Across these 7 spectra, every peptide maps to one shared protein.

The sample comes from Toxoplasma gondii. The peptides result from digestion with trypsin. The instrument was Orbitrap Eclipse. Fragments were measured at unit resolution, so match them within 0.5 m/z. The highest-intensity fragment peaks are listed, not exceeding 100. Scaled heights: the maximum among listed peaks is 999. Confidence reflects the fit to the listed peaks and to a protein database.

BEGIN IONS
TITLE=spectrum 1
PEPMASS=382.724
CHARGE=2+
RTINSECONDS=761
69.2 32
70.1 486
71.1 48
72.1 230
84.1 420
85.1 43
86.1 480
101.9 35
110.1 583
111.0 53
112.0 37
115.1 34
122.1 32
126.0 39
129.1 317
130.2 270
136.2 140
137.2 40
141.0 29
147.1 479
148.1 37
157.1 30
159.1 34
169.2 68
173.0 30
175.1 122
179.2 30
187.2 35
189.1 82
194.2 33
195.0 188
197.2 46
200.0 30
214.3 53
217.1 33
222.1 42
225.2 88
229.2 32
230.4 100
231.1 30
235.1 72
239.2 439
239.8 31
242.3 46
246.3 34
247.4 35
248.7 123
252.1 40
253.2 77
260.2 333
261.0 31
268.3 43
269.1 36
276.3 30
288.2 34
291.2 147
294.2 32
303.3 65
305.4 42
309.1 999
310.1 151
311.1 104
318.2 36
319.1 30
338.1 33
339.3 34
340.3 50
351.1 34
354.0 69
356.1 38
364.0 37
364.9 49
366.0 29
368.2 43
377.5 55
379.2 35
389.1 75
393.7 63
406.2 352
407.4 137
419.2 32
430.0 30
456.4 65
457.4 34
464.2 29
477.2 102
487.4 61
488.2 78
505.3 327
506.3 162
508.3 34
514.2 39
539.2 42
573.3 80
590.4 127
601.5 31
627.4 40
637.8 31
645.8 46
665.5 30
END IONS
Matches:
* HGNPVLK - probable
Marked peaks:
309.1  b3
70.1  Imm-P
86.1  Imm-L/I
147.1  y1
406.2  b4
260.2  y2
505.3  b5
129.1  y1-H2O
72.1  Imm-V
195.0  b2
291.2  b3-H2O
407.4  b4 13C
488.2  b5-NH3
456.4  y4
627.4  y6

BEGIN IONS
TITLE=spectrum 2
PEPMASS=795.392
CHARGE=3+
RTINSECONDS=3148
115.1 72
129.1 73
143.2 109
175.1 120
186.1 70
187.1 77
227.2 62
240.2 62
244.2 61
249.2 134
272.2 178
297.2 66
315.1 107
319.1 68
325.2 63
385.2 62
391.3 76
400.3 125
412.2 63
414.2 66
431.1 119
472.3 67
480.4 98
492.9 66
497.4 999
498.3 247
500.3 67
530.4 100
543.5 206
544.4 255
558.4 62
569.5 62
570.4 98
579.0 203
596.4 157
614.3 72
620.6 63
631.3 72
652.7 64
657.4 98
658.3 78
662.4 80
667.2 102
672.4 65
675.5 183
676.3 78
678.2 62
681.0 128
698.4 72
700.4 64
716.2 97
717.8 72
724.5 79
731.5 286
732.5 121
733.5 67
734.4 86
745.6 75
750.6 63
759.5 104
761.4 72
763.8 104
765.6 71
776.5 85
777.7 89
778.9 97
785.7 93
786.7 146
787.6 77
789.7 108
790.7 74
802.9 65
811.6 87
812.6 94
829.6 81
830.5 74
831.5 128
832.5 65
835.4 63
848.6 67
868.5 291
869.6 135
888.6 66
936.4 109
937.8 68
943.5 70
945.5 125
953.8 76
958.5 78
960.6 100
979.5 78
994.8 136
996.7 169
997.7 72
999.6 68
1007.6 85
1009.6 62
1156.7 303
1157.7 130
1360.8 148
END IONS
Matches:
* TGLFGQQVEGGEGQQGSQVPPQR - secure
Marked peaks:
497.4  y4
868.5  y8
498.3  y4 13C
675.5  y13-H2O++
272.2  b3
996.7  y9
596.4  y5
869.6  y8 13C
249.2  y4++
831.5  b8
400.3  y3
175.1  y1
789.7  precursor-H2O+++
960.6  b9
777.7  y15++
811.6  y7
724.5  y6
979.5  y9-NH3
391.3  a4
997.7  y9 13C
943.5  b9-NH3
999.6  b10-H2O
832.5  b8 13C
244.2  a3

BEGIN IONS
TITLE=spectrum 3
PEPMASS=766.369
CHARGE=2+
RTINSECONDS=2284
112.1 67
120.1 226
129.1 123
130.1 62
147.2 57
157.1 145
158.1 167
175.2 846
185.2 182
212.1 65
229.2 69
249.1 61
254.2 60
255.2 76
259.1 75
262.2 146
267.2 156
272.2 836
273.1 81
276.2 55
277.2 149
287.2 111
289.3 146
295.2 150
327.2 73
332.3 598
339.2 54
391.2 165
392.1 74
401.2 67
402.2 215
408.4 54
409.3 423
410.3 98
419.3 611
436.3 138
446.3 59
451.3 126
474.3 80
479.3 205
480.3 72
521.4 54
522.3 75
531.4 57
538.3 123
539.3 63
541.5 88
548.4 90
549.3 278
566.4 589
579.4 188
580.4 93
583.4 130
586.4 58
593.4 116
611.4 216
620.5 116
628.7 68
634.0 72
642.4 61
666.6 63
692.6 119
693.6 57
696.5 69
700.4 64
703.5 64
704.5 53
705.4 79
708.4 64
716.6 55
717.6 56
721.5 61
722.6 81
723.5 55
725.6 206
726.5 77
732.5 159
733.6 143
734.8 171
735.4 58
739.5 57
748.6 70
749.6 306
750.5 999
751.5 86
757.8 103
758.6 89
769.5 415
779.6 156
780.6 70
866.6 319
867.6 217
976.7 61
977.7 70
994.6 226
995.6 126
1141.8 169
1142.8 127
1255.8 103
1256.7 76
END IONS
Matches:
* M[+15.9949]ENFQSSLGIHPR - secure
Marked peaks:
175.2  y1
272.2  y2
409.3  y3
866.6  y8
994.6  y9
867.6  y8 13C
579.4  y5
1141.8  y10
158.1  y1-NH3
391.2  b3
779.6  y7
277.2  b2
157.1  y1-H2O
1142.8  y10 13C
995.6  y9 13C
538.3  b4
692.6  y6
1255.8  y11
410.3  y3 13C
580.4  y5 13C
255.2  y2-NH3
1256.7  y11 13C
522.3  y4
259.1  b2-H2O
977.7  y9-NH3
780.6  y7 13C
976.7  y9-H2O
249.1  a2
254.2  y2-H2O
735.4  b6-H2O
693.6  y6 13C

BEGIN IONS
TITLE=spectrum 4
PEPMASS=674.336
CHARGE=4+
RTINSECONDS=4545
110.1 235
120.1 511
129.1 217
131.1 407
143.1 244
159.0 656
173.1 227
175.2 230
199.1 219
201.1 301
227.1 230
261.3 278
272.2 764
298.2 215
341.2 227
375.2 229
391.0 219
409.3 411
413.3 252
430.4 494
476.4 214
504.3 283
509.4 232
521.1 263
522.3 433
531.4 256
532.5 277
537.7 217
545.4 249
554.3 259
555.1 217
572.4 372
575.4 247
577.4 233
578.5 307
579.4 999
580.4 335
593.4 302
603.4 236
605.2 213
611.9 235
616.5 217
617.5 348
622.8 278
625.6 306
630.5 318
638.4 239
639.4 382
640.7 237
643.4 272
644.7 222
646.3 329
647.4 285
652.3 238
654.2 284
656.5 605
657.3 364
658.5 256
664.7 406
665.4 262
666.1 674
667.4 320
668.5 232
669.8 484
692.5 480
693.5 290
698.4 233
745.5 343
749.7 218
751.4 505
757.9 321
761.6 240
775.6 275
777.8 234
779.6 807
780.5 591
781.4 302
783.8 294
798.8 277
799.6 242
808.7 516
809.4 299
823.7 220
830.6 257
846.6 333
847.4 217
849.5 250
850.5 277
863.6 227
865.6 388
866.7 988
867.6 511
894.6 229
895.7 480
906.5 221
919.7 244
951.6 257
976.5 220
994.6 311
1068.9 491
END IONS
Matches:
* TGLSAESFIEKM[+15.9949]ENFQSSLGIHPR - secure
Marked peaks:
579.4  y5
866.7  y8
779.6  y7
272.2  y2 or b3
159.0  b2
808.7  y21+++ or b22+++
120.1  Imm-F
867.6  y8 13C
430.4  b5
1068.9  y18++
692.5  y6
522.3  y4
409.3  y3
131.1  a2
865.6  y23+++
580.4  y5 13C
646.3  b7
994.6  y9
504.3  y4-H2O
554.3  y14+++
830.6  y14++
951.6  y16++
849.5  y8-NH3
110.1  Imm-H
777.8  b14++
175.2  y1
341.2  b4-H2O
906.5  b9

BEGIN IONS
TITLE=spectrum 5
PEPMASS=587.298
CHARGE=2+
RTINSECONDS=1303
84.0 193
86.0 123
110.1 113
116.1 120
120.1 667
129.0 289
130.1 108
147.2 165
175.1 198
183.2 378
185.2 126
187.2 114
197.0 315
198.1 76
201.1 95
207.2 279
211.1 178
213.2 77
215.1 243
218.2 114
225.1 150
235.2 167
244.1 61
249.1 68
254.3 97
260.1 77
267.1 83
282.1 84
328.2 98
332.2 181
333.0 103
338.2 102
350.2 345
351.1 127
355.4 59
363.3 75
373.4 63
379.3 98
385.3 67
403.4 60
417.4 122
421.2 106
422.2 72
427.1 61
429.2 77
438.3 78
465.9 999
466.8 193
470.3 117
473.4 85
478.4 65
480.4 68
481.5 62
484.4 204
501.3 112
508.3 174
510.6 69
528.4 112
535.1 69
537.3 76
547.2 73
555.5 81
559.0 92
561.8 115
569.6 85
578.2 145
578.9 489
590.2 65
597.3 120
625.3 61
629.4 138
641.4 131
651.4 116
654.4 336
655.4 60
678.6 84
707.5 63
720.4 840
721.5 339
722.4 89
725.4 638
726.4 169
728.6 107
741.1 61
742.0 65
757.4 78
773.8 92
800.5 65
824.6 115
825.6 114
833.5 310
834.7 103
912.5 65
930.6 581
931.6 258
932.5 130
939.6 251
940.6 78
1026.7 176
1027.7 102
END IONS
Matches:
* FSDVAGLHEAK - secure
Marked peaks:
725.4  y7
350.2  b3
654.4  y6
207.2  a2
939.6  y9
484.4  y4
332.2  b3-H2O
1026.7  y10
726.4  y7 13C
235.2  b2
147.2  y1
86.0  Imm-L/I
597.3  y5
824.6  y8
218.2  y2
110.1  Imm-H
421.2  a4
1027.7  y10 13C
940.6  y9 13C
363.3  y7++
707.5  y7-H2O
655.4  y6 13C

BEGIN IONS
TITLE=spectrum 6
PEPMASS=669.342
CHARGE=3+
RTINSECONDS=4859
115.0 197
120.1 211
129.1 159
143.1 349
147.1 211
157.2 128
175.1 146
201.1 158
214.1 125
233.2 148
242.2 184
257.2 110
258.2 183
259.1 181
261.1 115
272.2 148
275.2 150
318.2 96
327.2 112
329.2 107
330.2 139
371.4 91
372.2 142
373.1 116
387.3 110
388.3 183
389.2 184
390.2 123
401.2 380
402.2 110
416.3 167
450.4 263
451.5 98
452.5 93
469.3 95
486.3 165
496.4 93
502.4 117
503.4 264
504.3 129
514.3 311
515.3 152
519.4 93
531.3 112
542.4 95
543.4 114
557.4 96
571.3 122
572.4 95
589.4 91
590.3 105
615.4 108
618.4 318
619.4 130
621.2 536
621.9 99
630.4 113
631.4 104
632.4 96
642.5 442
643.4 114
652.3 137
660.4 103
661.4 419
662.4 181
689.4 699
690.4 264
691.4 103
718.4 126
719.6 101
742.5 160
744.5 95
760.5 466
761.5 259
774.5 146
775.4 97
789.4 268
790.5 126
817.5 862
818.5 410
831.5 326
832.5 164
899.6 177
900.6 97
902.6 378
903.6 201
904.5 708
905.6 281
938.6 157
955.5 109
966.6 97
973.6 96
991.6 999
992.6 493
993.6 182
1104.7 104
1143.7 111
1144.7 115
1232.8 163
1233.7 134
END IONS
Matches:
* AAEEIFIGAISSGAADDIQK - secure
Marked peaks:
991.6  y10
817.5  y8
904.5  y9
689.4  y6
992.6  y10 13C
760.5  y7
661.4  b6
818.5  y8 13C
401.2  b4
902.6  b9
143.1  b2
831.5  b8
618.4  y5
514.3  b5
905.6  y9 13C
690.4  y6 13C
503.4  y4
761.5  y7 13C
120.1  Imm-F
147.1  y1
903.6  b9 13C
388.3  y3
662.4  b6 13C
486.3  y4-NH3 or a5
832.5  b8 13C
1232.8  y13
275.2  y2
272.2  b3
774.5  b7
1233.7  y13 13C
619.4  y5 13C
402.2  b4 13C
257.2  y2-H2O
1104.7  y11
496.4  y10++

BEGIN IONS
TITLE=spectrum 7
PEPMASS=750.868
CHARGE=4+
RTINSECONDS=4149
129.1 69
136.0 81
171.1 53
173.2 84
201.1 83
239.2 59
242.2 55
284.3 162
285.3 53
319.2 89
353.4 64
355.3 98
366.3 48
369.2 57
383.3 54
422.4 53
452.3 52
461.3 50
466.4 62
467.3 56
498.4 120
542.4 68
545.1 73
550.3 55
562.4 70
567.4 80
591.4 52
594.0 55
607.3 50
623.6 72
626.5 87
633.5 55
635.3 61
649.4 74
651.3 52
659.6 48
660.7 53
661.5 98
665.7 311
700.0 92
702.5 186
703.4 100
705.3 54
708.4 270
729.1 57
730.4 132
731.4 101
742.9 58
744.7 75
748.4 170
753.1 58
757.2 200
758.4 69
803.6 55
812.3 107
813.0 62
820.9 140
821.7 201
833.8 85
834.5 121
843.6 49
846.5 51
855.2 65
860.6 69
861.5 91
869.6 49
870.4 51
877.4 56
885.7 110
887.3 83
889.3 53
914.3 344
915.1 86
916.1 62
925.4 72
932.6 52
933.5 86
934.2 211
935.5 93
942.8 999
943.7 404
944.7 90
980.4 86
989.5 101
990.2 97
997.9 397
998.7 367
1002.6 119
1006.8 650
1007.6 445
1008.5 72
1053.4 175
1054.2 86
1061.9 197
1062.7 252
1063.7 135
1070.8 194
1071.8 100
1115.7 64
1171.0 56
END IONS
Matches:
* LGLVDYSLQQGGEQNFYRPYSEHTAK - secure
Marked peaks:
942.8  y16++
1006.8  y17++
914.3  y15++
757.2  y12++
1070.8  y18++
748.4  b7
284.3  b3
820.9  y13++
730.4  b7-H2O
498.4  b5
885.7  y14++
989.5  b9
661.5  b6
355.3  a4
700.0  y11++
861.5  b8
319.2  y3
626.5  y10++
201.1  y2-NH3
136.0  Imm-Y
567.4  y5-H2O
383.3  b4
171.1  b2
932.6  y8
843.6  b8-H2O

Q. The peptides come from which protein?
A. ATP-dependent metallopeptidase HflB subfamily protein (TGME49_202630, S8F993).

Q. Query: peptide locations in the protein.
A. TGLFGQQVEGGEGQQGSQVPPQR (328-350), TGLSAESFIEKMENFQSSLGIHPR (538-561), MENFQSSLGIHPR (549-561), FSDVAGLHEAK (641-651), HGNPVLK (921-927), AAEEIFIGAISSGAADDIQK (968-987), LGLVDYSLQQGGEQNFYRPYSEHTAK (1005-1030).

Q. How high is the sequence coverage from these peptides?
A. The peptides cover 111 of the 1188 residues, i.e. 9%.